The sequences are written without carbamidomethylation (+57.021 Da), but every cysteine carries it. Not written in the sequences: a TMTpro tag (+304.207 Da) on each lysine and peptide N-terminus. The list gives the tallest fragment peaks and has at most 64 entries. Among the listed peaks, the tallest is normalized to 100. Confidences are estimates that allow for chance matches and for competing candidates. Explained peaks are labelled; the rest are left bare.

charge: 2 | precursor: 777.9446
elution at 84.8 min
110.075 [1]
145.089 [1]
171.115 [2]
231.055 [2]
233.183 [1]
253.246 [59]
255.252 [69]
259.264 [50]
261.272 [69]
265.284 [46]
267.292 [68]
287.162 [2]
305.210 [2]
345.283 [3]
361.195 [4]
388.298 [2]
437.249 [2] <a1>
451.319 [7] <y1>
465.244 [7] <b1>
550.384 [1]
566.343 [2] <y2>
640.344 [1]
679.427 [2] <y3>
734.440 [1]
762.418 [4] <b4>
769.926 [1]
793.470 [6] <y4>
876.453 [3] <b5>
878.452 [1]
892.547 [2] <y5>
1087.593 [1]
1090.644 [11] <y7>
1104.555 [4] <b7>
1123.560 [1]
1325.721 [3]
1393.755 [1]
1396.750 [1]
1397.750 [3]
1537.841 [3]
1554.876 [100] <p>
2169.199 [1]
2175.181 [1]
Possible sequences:
1. CPTVNLDK 90%
Mods: only the fixed ones; Theoretical neutral mass: 1553.8733 Da; Precursor mass error: +0.9 ppm; Explained intensity: 27%; Backbone bonds with an ion: 6 of 7; Observed mass: 1553.875 Da; Termini: one end was not made by the enzyme

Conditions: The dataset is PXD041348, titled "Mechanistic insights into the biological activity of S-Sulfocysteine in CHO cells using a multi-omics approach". Sample from Cricetulus griseus. The digestion used trypsin. Spectra were acquired on timsTOF Pro.